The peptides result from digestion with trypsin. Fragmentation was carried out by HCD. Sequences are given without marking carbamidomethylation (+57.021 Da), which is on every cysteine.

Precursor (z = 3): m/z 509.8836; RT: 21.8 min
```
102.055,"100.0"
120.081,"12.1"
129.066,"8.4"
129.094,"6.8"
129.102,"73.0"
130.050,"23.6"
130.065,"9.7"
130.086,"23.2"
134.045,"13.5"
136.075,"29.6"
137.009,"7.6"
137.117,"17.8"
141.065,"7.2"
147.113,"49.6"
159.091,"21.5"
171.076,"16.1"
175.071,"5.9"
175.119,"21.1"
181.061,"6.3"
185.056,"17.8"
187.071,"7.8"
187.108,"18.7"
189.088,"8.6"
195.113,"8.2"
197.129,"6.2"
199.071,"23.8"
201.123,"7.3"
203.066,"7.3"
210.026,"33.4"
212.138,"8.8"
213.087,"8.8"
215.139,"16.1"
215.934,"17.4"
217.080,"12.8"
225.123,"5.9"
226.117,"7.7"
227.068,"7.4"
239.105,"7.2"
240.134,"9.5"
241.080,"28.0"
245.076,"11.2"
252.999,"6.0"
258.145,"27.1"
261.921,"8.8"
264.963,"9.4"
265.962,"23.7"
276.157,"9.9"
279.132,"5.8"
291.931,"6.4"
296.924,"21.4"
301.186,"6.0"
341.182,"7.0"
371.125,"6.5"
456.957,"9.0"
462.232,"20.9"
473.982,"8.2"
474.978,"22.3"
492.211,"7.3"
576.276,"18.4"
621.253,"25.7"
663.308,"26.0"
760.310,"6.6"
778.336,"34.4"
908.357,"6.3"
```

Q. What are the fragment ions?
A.
  102.055 imm E
  129.102 y1-H2O
  130.086 y1-NH3
  147.113 y1
  159.091 imm W
  212.138 b2-CH4SO
  258.145 y2-H2O
  276.157 y2
  341.182 b3-CH4SO
  462.232 y3
  492.211 b4
  576.276 y4
  621.253 b5
  663.308 y5
  778.336 y6

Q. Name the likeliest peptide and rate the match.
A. KM(ox)ESEEDSNWEK - almost certain, 99%

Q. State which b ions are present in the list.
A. b4 and b5.

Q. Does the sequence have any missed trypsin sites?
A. n = 1; after K1.